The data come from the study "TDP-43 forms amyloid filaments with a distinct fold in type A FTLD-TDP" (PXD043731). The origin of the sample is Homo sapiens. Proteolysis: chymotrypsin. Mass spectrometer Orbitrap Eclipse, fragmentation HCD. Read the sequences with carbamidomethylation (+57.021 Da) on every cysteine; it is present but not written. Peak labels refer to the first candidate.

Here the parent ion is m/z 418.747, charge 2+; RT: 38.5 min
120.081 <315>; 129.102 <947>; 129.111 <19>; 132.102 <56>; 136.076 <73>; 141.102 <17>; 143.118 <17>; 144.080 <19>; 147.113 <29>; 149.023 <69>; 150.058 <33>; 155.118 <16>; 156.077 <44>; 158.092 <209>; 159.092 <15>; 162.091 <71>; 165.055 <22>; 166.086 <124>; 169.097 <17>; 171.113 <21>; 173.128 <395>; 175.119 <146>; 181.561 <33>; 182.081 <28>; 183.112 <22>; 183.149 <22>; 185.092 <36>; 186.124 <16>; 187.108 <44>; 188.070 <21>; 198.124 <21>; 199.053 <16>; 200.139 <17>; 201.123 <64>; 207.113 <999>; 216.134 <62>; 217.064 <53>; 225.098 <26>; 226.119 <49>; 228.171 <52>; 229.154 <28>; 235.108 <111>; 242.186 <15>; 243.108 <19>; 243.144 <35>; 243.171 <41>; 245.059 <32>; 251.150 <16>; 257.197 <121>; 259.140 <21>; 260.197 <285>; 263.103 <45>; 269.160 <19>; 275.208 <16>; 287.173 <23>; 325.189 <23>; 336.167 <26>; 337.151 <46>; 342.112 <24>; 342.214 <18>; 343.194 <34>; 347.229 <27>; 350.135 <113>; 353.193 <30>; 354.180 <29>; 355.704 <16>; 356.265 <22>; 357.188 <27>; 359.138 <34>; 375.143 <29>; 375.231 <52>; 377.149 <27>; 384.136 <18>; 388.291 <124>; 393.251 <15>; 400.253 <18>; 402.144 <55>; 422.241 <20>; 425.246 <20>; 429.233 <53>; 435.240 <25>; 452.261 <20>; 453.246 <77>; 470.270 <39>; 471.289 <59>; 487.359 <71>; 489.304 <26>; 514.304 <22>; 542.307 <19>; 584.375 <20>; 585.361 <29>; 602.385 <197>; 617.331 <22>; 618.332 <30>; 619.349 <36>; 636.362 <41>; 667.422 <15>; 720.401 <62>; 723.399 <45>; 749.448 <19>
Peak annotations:
m/z 132.102: y1
m/z 260.197: y2
m/z 388.291: y3
m/z 487.359: y4
m/z 602.385: y5
m/z 749.448: y6
m/z 375.231: y6^2
m/z 235.108: b2
m/z 350.135: b3
m/z 242.186: y2-H2O
m/z 243.171: y2-NH3
m/z 584.375: y5-H2O
m/z 585.361: y5-NH3
m/z 207.113: a2
m/z 343.194: int. DVK
m/z 356.265: int. VKK
m/z 471.289: int. DVKK
m/z 120.081: imm F
Call: SFDVKKL
Reliability: 99%
Matched intensity: 37% | Bond coverage: 6 of 6 | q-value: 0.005 | Source protein: ATP-dependent RNA helicase DDX1 (DDX1, Q92499) | Location: 412-418 | Taxon: Homo sapiens | Neutral mass: 835.479 Da | Termini: one end was not made by the enzyme